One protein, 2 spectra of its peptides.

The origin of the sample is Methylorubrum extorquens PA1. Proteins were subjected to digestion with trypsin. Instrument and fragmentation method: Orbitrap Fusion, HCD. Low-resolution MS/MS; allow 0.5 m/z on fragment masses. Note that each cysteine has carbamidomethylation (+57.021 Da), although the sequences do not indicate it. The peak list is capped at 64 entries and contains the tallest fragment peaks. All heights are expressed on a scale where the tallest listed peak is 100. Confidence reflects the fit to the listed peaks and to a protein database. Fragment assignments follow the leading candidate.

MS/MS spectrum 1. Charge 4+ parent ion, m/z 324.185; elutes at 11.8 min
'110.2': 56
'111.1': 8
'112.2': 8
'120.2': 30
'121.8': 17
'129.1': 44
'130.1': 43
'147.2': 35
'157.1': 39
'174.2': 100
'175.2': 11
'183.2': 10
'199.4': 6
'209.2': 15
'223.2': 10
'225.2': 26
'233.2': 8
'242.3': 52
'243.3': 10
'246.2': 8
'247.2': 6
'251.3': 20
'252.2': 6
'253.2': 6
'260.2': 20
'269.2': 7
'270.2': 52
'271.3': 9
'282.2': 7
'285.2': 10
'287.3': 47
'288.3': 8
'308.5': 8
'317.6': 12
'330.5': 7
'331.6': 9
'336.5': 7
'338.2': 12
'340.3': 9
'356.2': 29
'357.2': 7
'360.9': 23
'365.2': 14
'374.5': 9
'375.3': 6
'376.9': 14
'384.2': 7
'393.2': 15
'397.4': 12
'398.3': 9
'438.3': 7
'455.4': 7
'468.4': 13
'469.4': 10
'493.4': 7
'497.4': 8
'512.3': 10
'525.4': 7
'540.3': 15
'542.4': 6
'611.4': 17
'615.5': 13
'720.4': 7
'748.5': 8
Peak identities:
y1: 147.2
y2: 260.2
y3: 397.4
y3^2: 199.4
y4: 468.4
y5: 615.5
y5^2: 308.5
y6^2: 376.9
b2: 270.2
b4: 455.4
b5: 542.4
b6^2: 340.3
b2-NH3: 253.2
b4-NH3: 438.3
a1 or y1-H2O: 129.1
a2 or y2-H2O: 242.3
immonium H: 110.2
immonium F: 120.2
Hits:
1. RIQGSHFAHLK, very high

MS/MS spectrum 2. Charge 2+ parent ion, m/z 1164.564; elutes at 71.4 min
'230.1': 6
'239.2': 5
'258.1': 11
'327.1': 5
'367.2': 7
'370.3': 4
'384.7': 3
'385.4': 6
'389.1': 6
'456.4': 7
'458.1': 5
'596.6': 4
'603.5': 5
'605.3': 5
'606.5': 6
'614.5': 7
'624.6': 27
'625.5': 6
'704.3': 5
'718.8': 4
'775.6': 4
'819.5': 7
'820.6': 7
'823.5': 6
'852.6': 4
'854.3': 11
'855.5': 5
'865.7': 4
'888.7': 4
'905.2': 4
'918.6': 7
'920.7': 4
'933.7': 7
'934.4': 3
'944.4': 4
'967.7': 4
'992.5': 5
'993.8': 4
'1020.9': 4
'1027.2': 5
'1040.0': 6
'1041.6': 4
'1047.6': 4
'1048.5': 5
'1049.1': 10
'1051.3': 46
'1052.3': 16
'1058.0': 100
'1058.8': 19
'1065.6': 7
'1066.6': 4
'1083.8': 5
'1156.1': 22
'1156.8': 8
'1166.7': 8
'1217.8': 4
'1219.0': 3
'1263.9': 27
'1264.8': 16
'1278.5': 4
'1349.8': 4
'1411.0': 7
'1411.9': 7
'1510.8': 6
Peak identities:
y3: 385.4
y4: 456.4
y6: 624.6
y8: 865.7
y11: 1263.9
y12: 1411.0
y18^2: 1058.0
b5: 603.5
b7: 819.5
b8: 918.6
b9: 1065.6
y6-H2O: 606.5
b9-H2O: 1047.6
y6 13C: 625.5
b9 13C: 1066.6
y11 13C: 1264.8
y12 13C: 1411.9
Hits:
1. VDPCMSEVFPWDKIPAAHTK, very high

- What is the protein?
  Alcohol dehydrogenase (adhA, Q49134).

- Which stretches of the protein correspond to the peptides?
  RIQGSHFAHLK (352-362), VDPCMSEVFPWDKIPAAHTK (376-395).

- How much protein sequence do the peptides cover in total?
  31 of the 432 residues, or 7%.